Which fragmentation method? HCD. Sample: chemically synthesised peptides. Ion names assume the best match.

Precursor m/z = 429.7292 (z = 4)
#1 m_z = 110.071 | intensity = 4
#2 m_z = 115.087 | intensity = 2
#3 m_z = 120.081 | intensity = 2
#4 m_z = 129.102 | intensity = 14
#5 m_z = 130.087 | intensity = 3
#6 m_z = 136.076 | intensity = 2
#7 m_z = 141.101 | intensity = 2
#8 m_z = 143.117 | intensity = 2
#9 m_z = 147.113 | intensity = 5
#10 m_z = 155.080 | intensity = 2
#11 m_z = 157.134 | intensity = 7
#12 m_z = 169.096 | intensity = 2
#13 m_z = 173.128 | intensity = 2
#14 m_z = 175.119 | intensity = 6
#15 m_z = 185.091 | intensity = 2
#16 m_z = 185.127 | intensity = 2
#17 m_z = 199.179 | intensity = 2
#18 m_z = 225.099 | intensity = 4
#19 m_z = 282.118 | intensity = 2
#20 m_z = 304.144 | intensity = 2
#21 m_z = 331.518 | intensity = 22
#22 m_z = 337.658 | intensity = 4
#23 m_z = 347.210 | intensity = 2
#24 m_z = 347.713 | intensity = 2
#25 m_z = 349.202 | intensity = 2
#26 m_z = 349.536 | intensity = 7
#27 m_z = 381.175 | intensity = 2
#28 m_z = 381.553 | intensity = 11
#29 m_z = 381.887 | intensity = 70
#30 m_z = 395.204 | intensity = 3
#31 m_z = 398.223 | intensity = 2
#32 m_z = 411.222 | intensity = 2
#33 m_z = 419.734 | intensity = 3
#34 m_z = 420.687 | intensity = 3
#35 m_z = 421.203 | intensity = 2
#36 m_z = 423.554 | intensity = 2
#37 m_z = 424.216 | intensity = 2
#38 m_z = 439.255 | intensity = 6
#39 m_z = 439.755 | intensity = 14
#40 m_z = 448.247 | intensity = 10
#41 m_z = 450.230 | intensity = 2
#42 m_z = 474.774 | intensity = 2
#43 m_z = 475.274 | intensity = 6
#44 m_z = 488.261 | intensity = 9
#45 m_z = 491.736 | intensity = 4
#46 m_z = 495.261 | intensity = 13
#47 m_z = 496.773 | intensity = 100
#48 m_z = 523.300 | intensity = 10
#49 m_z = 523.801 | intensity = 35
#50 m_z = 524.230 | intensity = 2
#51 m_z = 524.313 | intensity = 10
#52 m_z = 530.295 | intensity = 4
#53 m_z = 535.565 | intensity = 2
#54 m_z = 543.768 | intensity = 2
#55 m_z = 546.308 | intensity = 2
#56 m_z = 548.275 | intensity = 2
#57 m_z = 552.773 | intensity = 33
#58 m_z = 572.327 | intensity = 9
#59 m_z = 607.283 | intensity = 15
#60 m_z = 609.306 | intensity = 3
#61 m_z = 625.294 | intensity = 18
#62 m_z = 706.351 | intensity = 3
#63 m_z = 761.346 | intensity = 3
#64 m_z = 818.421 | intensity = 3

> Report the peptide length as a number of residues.
Peptide length = 15 residues.

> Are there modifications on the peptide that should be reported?
No, none.

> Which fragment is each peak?
ion	m/z
y1	175.119
y6++	419.734
y7++	448.247
y8++	496.773
y8+++	331.518
y9++	546.308
y10+++	398.223
b2	225.099
b3	282.118
b4	395.204
b6	625.294
y6-NH3++	411.222
y8-NH3++	488.261
b6-H2O	607.283
b6-H2O++	304.144
b7-H2O	706.351
H immonium	110.071

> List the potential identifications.
SHGLETVPGHQRLER 0.99

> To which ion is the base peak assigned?
m/z 496.773 is y8++: the last 8 residues (PGHQRLER), charge 2+.

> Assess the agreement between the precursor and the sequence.
The mass error is +0.8 ppm, as the calculated m/z is 429.7289.